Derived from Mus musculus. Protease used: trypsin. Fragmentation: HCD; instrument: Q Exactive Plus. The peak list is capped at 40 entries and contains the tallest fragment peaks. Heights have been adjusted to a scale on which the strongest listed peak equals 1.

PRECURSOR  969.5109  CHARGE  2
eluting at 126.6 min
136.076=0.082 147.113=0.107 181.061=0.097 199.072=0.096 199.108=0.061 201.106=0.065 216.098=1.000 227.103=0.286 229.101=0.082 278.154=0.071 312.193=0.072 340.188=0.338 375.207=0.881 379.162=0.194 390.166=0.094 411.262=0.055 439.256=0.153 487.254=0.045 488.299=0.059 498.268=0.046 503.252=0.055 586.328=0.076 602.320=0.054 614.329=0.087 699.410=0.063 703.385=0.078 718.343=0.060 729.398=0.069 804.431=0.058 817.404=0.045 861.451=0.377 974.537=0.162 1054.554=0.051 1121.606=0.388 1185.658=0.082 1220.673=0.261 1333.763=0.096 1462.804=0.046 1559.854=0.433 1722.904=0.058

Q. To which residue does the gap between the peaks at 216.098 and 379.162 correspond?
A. A difference of 163.064 is observed; it matches tyrosine (Y), residue mass 163.063.

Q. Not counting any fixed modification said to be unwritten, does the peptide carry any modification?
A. No, there is none to report.

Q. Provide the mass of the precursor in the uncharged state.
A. The neutral mass is 1937.007 Da, from (m/z − 1.00728) × 2.

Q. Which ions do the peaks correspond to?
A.
136.08 → immonium Y
147.11 → y1
199.07 → b2-NH3
199.11 → internal PE-CO
201.11 → internal PM-CO
216.10 → b2
227.10 → internal PE
229.10 → internal PM
278.15 → y2
340.19 → internal PEI
375.21 → y3
379.16 → b3
390.17 → internal YPE
439.26 → internal PEIV
503.25 → internal YPEI
586.33 → internal PEIVF
699.41 → internal PEIVFL
703.39 → y7
718.34 → b6
804.43 → y8
817.40 → b7
861.45 → y9
974.54 → y10
1121.61 → y11
1220.67 → y12
1333.76 → y13
1462.80 → y14
1559.85 → y15
1722.90 → y16

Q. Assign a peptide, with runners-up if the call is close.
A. SQYPEIVFLGTGSAIPMK
Conf.: near certain